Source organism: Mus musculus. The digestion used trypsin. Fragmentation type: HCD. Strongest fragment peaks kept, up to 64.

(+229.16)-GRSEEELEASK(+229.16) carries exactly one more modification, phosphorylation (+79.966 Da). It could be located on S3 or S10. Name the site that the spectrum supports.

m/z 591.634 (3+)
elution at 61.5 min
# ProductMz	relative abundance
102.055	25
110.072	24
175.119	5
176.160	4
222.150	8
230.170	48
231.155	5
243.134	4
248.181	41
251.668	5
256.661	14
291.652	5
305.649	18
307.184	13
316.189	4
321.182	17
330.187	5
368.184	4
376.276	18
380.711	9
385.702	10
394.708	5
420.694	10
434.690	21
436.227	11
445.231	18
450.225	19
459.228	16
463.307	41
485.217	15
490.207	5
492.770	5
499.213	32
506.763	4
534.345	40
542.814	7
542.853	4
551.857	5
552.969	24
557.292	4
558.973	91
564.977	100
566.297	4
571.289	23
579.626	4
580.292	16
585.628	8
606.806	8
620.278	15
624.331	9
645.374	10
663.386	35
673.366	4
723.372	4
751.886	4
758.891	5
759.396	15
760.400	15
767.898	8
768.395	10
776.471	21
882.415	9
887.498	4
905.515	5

(+229.16)-GRS(+79.97)EEELEASK(+229.16), with S3 as the site. Judged by y2 at 463.307, y3 at 534.345 and y4 at 663.386, the fit is to S3 and not to S10.

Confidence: confident, 99%
Peaks accounted for: 376.276 y1 +K(+229.16) | 463.307 y2 +S | 534.345 y3 +A | 663.386 y4 +E | 776.471 y5 +L | 905.515 y6 +E | 222.150 b2^2 +(+229.16)-GR | 305.649 b3^2 +S(+79.97) | 434.690 b5^2 +EE | 499.213 b6^2 +E | 620.278 b8^2 +LE | 645.374 y4-H2O | 887.498 y6-H2O | 256.661 b3-H3PO4^2 | 321.182 b4-H3PO4^2 | 385.702 b5-H3PO4^2 | 450.225 b6-H3PO4^2 | 490.207 b6-H2O^2 | 506.763 b7-H3PO4^2 | 571.289 b8-H3PO4^2 | 606.806 b9-H3PO4^2 | 558.973 prec-H3PO4^3 | 585.628 prec-H2O^3 | 243.134 int EL | 102.055 imm(E) | 230.170 tag ion